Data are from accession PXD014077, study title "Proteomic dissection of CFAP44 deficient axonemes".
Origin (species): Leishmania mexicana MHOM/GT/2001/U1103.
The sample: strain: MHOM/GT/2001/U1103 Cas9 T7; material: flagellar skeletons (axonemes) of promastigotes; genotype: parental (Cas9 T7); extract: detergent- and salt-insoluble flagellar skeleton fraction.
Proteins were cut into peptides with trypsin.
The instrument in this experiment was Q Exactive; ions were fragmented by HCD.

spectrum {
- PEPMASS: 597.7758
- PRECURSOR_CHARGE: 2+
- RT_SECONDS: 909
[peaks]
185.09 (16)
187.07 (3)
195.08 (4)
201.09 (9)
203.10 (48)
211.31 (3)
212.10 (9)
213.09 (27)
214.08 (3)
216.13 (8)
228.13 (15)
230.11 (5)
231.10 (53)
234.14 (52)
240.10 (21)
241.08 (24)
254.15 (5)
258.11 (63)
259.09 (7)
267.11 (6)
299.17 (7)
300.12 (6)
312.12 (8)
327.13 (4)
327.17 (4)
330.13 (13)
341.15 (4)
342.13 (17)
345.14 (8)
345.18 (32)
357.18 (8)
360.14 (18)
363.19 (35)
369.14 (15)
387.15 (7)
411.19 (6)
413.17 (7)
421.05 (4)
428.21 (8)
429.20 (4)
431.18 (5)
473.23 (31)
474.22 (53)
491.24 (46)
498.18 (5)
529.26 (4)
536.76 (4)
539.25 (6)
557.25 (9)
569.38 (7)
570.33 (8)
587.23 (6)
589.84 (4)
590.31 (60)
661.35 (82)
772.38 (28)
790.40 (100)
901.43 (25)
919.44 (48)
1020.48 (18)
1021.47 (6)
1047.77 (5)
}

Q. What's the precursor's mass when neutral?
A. Taking the proton mass 1.00728 off the m/z and then multiplying by 2 gives 1193.537 Da.

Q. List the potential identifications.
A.
  SSTEEAVQESK | high

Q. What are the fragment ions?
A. 201.09 int EA; 203.10 int TE-CO; 213.09 int TE-H2O; 216.13 y2-H2O; 228.13 int VQ; 231.10 int TE; 234.14 y2; 241.08 int EE-H2O; 258.11 b3-H2O; 259.09 int EE; 299.17 int AVQ; 312.12 int EEA-H2O; 327.13 int QES-H2O; 330.13 int EEA; 342.13 int TEE-H2O; 345.14 int QES; 345.18 y3-H2O; 357.18 int VQE; 360.14 int TEE; 363.19 y3; 387.15 b4-H2O; 428.21 int EAVQ; 431.18 int TEEA; 473.23 y4-H2O; 474.22 y4-NH3; 491.24 y4; 587.23 b6-H2O; 590.31 y5; 661.35 y6; 772.38 y7-H2O; 790.40 y7; 901.43 y8-H2O; 919.44 y8; 1020.48 y9

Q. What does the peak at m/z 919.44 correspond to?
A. That's y8 at m/z 919.44, in other words the last 8 residues (EEAVQESK), charge 1+.

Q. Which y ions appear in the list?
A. y2, y3, y4, y5, y6, y7, y8 and y9.

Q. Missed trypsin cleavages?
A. Count: 0.

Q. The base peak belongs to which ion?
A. That's y7 at m/z 790.40, in other words the last 7 residues (EAVQESK), charge 1+.